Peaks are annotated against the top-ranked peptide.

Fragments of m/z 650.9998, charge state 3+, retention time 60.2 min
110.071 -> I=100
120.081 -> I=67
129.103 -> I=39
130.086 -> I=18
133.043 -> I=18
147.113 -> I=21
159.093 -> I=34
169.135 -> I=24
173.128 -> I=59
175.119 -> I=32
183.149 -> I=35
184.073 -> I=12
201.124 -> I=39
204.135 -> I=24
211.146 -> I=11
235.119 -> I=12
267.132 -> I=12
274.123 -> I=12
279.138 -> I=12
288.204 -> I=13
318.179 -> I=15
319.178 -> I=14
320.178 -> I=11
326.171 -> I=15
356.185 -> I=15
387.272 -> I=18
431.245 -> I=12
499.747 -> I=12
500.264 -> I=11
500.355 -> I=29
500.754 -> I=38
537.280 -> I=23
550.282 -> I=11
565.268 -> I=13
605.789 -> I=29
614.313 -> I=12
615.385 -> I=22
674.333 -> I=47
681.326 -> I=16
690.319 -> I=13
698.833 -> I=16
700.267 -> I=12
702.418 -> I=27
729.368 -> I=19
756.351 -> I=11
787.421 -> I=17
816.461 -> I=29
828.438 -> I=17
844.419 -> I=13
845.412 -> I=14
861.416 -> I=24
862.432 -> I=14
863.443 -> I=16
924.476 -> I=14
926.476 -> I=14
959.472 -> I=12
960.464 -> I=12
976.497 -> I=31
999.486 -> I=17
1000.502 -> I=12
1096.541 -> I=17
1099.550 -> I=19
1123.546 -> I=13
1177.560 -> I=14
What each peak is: [(175.119, "y1"), (288.204, "y2"), (387.272, "y3"), (500.355, "y4"), (615.385, "y5"), (702.418, "y6"), (816.461, "y7"), (976.497, "y8"), (1123.546, "y9"), (926.476, "y16++"), (431.245, "b4"), (828.438, "b8"), (959.472, "y8-NH3"), (1177.560, "y10-NH3"), (169.135, "a2"), (110.071, "imm. H"), (120.081, "imm. F"), (133.043, "imm. C(cam)")]
Rank 1: VPPHPQTAFC[+57.0215]NSDLVIR (0.99)
Mods: carbamidomethylation on C10 | Calculated monoisotopic mass: 1949.9782 Da | Termini: one end was not made by the enzyme

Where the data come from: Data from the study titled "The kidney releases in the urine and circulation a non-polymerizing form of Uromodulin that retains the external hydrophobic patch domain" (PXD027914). The sample was prepared from Homo sapiens. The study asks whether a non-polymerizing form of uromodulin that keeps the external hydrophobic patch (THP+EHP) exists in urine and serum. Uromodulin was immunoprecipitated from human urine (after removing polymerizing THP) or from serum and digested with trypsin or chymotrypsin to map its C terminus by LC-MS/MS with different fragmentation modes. The sample: material: urine; method: Orbitrap Exploris 480, FAIMS 3 compensation voltages, 180 min gradient. Proteolysis: trypsin. Peptide fragmentation: HCD.